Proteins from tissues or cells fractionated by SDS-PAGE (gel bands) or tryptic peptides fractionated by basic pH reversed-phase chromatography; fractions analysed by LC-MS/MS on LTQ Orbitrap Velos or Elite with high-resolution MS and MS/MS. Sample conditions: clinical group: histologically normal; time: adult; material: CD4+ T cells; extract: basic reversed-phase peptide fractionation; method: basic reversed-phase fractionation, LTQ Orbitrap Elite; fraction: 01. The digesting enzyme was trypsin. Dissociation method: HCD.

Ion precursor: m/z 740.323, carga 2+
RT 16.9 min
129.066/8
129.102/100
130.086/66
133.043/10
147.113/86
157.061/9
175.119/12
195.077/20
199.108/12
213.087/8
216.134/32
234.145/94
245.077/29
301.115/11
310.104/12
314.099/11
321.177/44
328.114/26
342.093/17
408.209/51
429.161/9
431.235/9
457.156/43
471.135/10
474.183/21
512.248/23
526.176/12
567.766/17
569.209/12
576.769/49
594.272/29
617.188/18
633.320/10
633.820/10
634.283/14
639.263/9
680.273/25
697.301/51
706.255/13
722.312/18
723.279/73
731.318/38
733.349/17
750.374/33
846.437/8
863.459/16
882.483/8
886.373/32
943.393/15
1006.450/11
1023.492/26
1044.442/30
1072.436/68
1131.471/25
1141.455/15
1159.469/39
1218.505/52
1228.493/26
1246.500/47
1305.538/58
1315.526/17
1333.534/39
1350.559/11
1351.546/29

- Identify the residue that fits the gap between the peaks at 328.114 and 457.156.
  Peak-to-peak difference 129.042; matches glutamate (E), residue mass 129.043.

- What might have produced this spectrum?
  (-17.03)-QTDEC(+57.02)IRGESSSK
Probability: 0.99

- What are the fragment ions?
  147.113 -> y1; 234.145 -> y2; 321.177 -> y3; 408.209 -> y4; 594.272 -> y6; 750.374 -> y7; 863.459 -> y8; 1023.492 -> y9; 512.248 -> y9 2+; 576.769 -> y10 2+; 634.283 -> y11 2+; 213.087 -> b2; 328.114 -> b3; 457.156 -> b4; 617.188 -> b5; 886.373 -> b7; 943.393 -> b8; 1072.436 -> b9; 1159.469 -> b10; 1246.500 -> b11; 1333.534 -> b12; 129.102 -> y1-H2O; 130.086 -> y1-NH3; 216.134 -> y2-H2O; 733.349 -> y7-NH3; 846.437 -> y8-NH3; 567.766 -> y10-H2O 2+; 195.077 -> b2-H2O; 310.104 -> b3-H2O; 1141.455 -> b10-H2O; 1228.493 -> b11-H2O; 1315.526 -> b12-H2O; 429.161 -> a4; 1044.442 -> a9; 1131.471 -> a10; 1218.505 -> a11; 1305.538 -> a12; 731.318 -> parent-H2O 2+; 245.077 -> internal DE; 133.043 -> immonium C(cam)

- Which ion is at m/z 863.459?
  You are looking at y8 at m/z 863.459, which corresponds to the last 8 residues (IRGESSSK), charge 1+.

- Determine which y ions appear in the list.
  y1, y2, y3, y4, y6, y7, y8, y9, y10 and y11.

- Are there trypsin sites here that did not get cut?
  1 (after R7).